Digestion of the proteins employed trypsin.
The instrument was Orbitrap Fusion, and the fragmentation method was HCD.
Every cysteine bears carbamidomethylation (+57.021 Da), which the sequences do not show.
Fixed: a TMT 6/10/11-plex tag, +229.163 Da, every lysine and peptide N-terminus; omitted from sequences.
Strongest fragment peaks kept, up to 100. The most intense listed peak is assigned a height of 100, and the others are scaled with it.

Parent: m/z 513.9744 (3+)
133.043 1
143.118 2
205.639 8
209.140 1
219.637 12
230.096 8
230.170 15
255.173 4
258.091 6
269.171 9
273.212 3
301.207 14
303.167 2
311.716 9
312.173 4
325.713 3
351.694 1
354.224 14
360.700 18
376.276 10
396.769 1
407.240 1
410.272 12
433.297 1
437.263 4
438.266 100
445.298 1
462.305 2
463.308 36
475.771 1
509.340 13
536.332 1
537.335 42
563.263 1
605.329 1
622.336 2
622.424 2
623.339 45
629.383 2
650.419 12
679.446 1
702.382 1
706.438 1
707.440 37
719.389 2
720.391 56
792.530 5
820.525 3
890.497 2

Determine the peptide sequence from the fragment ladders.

Since the precursor at m/z 513.9744 has charge 3+, its neutral mass is 1538.901 Da.

The y series goes from the C-terminus, and its starting value is water plus a proton (19.018):
y1 376.276: +357.258 = K(+229.16)
y2 463.308: +87.032 = S
y3 623.339: +160.031 = C(+57.02)
y4 720.391: +97.052 = P
y6 890.497: +170.106 = maybe A + V, or G + L/I; order not shown
Whole peptide (MH+) minus the last y ion: 649.41 = a gap that this step does not resolve

b ions: N-terminus first, starting mass one proton (1.007):
b1 301.207: +300.200 = A with the terminal +229.16
b2 438.266: +137.059 = H
b3 537.335: +99.069 = V
b4 650.419: +113.084 = L/I
b5 707.440: +57.021 = G
b6 820.525: +113.085 = L/I

The peptide assignment is AHVIGIPCSK, for which the calculated mass is 1538.901 Da. Telling L from I takes more than these masses.

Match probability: 0.99
Fragment matches: {"Imm-C(cam)": 133.043, "b2++": 219.637, "internal-PC-CO": 230.096, "cleaved tag": 230.170, "internal-PC": 258.091, "b3++": 269.171, "a1": 273.212, "b1": 301.207, "y3-H2O++": 303.167, "y3++": 312.173, "b4++": 325.713, "y4-H2O++": 351.694, "b5++": 354.224, "y4++": 360.700, "y1": 376.276, "internal-HVIG": 407.240, "a2": 410.272, "b2": 438.266, "y2-H2O": 445.298, "y2": 463.308, "a3": 509.340, "b3": 537.335, "y3-H2O": 605.329, "a4": 622.424, "y3": 623.339, "b4": 650.419, "a5": 679.446, "y4-H2O": 702.382, "b5": 707.440, "y4": 720.391, "a6": 792.530, "b6": 820.525, "y6": 890.497}